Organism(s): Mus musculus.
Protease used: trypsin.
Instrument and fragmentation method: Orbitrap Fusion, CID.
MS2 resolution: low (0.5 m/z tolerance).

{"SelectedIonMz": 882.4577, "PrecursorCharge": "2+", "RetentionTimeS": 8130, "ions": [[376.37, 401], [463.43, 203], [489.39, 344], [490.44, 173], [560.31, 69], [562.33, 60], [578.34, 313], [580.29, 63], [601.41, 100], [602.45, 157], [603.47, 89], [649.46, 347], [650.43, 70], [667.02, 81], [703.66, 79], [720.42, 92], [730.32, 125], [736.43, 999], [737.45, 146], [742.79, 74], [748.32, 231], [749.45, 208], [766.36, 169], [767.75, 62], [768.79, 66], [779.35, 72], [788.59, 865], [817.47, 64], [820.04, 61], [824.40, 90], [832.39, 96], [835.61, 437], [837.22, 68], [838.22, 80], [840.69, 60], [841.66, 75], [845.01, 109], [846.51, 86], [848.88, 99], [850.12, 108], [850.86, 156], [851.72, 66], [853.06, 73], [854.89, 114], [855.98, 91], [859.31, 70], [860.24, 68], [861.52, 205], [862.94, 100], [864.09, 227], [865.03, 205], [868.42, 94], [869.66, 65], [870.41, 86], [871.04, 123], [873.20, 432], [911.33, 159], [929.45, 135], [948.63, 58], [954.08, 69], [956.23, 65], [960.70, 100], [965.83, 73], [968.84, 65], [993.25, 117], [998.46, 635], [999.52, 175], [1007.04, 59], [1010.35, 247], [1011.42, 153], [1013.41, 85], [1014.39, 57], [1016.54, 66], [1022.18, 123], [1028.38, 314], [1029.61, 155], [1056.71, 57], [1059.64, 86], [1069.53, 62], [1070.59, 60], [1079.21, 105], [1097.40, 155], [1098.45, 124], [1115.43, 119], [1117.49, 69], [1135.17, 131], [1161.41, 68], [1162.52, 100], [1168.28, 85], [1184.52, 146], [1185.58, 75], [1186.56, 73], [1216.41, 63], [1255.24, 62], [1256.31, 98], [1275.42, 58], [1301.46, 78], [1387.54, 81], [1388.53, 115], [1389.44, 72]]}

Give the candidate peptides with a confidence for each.
TSPFFSVYVSADSK[+229.1629] (99%)

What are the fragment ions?
736.43 (y5); 788.59 (y12++); 998.46 (y7); 835.61 (y6); 873.20 (parent-H2O++); 376.37 (y1); 649.46 (y4); 1028.38 (b9); 578.34 (y3); 748.32 (b7-H2O); 463.43 (y2); 999.52 (y7 isotope); 766.36 (b7); 911.33 (b8-H2O); 1097.40 (b10-H2O or y8); 737.45 (y5 isotope); 1184.52 (y9); 929.45 (b8); 1115.43 (b10); 1388.53 (b13); 1301.46 (b12); 1185.58 (y9 isotope); 1389.44 (b13 isotope); 650.43 (y4 isotope); 560.31 (y3-H2O); 817.47 (y6-H2O); 580.29 (b5); 562.33 (b5-H2O)

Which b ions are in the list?
b5, b7, b8, b9, b10, b12 and b13.

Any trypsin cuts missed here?
Missed sites: 0.

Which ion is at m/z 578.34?
The signal at m/z 578.34 corresponds to y3, namely the last 3 residues (DSK), charge 1+.

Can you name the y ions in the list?
y1, y2, y3, y4, y5, y6, y7, y9 and y12.